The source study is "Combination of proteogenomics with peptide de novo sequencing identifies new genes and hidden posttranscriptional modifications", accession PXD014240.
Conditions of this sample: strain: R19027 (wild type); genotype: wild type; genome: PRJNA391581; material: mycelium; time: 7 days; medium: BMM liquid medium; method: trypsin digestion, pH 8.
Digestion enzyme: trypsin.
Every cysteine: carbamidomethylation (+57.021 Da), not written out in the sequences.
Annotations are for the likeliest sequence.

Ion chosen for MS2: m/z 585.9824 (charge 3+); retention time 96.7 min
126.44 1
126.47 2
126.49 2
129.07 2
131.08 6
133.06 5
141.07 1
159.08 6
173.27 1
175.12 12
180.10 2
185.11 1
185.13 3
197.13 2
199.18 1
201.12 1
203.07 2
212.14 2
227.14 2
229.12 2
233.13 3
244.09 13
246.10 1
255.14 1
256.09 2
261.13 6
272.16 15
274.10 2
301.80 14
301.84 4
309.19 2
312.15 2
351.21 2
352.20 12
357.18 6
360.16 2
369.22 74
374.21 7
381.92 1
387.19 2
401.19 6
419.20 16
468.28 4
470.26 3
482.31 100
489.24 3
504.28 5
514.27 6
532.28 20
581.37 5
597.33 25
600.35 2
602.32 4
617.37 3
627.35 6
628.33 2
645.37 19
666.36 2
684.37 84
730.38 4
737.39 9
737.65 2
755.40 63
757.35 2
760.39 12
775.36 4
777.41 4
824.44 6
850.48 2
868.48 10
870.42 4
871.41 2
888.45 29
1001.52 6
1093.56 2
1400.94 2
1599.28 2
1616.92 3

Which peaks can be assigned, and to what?
175.12 = y1, 369.22 = y3, 185.11 = y3 2+, 482.31 = y4, 597.33 = y5, 684.37 = y6, 755.40 = y7, 868.48 = y8, 159.08 = b2, 272.16 = b3, 419.20 = b4, 532.28 = b5, 645.37 = b6, 760.39 = b7, 888.45 = b8, 1001.52 = b9, 255.14 = y2-NH3, 351.21 = y3-H2O, 352.20 = y3-NH3, 666.36 = y6-H2O, 737.39 = y7-H2O, 850.48 = y8-H2O, 1093.56 = y10-H2O, 141.07 = b2-H2O, 401.19 = b4-H2O, 468.28 = b5-CH4SO, 514.27 = b5-H2O, 581.37 = b6-CH4SO, 627.35 = b6-H2O, 131.08 = a2, 504.28 = a5, 617.37 = a6, 185.13 = int(AL), 201.12 = int(LD-CO), 203.07 = int(SD), 229.12 = int(LD), 233.13 = int(LM[+15.9949]-CO), 244.09 = int(DQ), 256.09 = int(ASD-H2O), 261.13 = int(LM[+15.9949]), 274.10 = int(ASD), 357.18 = int(LDQ), 374.21 = int(LM[+15.9949]L), 387.19 = int(LASD), 470.26 = int(LLDQ), 489.24 = int(M[+15.9949]LLD)

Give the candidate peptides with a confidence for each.
- SALM[+15.9949]LLDQLASDLPPR (confidence 99%)

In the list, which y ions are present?
y1, y3, y4, y5, y6, y7 and y8.

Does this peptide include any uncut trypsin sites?
It has none.

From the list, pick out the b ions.
b2, b3, b4, b5, b6, b7, b8 and b9.

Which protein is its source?
Importin N-terminal domain-containing protein (SMACR_03371, A0A8S8ZXC8), residues 323 to 338.